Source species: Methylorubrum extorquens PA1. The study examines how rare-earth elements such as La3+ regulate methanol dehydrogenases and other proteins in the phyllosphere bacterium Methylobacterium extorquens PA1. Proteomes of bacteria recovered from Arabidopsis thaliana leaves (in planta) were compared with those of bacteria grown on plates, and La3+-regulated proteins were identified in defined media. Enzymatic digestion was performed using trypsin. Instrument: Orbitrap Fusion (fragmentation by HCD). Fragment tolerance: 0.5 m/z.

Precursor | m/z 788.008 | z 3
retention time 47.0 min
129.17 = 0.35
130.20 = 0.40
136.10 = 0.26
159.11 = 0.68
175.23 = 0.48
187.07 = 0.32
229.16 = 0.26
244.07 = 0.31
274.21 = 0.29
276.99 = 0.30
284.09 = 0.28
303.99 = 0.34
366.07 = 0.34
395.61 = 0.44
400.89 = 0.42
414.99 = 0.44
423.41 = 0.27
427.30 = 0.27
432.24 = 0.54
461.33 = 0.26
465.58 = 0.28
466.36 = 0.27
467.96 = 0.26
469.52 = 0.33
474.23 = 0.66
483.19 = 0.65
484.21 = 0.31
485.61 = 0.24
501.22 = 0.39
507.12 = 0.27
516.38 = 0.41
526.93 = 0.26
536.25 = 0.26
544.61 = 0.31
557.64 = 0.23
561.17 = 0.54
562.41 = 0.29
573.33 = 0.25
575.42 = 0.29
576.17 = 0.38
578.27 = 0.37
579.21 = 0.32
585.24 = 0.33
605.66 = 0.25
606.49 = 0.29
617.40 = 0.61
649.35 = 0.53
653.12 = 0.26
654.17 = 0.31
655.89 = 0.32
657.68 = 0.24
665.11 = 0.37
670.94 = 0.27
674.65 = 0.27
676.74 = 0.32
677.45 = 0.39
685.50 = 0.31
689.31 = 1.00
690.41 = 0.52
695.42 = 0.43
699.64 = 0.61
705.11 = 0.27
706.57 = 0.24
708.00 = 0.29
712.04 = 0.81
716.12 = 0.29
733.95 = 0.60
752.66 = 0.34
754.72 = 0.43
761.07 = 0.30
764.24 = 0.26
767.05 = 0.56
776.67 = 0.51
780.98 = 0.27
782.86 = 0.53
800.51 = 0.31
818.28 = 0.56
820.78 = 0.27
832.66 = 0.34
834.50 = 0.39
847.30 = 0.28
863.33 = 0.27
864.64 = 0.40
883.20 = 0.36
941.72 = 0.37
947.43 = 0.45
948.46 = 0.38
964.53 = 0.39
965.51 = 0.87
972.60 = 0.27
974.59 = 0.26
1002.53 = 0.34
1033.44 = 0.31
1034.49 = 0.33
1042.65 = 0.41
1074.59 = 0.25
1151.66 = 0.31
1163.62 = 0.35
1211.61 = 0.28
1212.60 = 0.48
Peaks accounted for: 175.23: y_1 +R, 303.99: y_2 +E, 432.24: y_3 +Q, 561.17: y_4 +E, 689.31: y_5 +Q, 818.28: y_6 +E, 1151.66: y_8 +WM[+15.9949], 820.78: y_13++, 536.25: b_5, 1211.61: b_12, 606.49: b_12++, 483.19: b_10++ or y_7++, 699.64: y_10++ or b_13++, 965.51: y_7 or b_10, 159.11: W immonium, 690.41: y_5 13C
Sequences that fit:
#1 IGEVHEGAATMDWM[+15.9949]EQEQER | strong, 90%
#2 IGEVHEGAATM[+15.9949]DWMEQEQER | very weak, 5%
These differ only in where the modification sits.
Formula: C97H148N28O37S2 | Intensity explained: 22% | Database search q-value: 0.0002 | Source protein: Elongation factor G (fusA, A9W4P8) | Residues: 40-59 | Order taken from the database: I1-H5, E6-G7, A8-D12, W13-M14